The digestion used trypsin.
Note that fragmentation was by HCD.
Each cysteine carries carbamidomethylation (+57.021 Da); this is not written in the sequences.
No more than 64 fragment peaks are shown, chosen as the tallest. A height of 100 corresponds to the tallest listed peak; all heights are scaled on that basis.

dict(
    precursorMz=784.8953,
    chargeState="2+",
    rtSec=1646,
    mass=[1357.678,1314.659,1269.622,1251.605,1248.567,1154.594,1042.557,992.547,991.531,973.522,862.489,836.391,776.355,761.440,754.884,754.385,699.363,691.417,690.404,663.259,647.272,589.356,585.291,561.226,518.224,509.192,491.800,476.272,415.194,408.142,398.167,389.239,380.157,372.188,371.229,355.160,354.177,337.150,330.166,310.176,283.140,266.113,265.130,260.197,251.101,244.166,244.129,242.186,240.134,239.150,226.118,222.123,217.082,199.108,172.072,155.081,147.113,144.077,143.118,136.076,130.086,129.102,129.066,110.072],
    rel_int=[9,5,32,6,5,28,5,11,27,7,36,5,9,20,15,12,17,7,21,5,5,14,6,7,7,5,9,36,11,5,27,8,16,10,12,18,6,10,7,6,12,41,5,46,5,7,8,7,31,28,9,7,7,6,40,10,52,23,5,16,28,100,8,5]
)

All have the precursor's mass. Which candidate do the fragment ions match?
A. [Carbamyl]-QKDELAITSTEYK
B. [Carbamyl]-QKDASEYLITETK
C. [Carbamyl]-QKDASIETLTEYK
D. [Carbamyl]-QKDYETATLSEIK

[Carbamyl]-QKDYETATLSEIK, labeled D.

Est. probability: 0.99
Fragment ions: 129.10 -> y1-H2O; 130.09 -> y1-NH3; 136.08 -> immonium Y; 144.08 -> a1; 147.11 -> y1; 172.07 -> b1; 217.08 -> int(SE); 242.19 -> y2-H2O; 244.13 -> int(KD); 260.20 -> y2; 283.14 -> b2-NH3; 330.17 -> int(LSE); 371.23 -> y3-H2O; 389.24 -> y3; 398.17 -> b3-NH3; 408.14 -> int(DYE); 415.19 -> b3; 476.27 -> y4; 561.23 -> b4-NH3; 589.36 -> y5; 690.40 -> y6; 699.36 -> y12^2; 761.44 -> y7; 862.49 -> y8; 973.52 -> y9-H2O; 991.53 -> y9; 1154.59 -> y10; 1251.61 -> y11-H2O; 1269.62 -> y11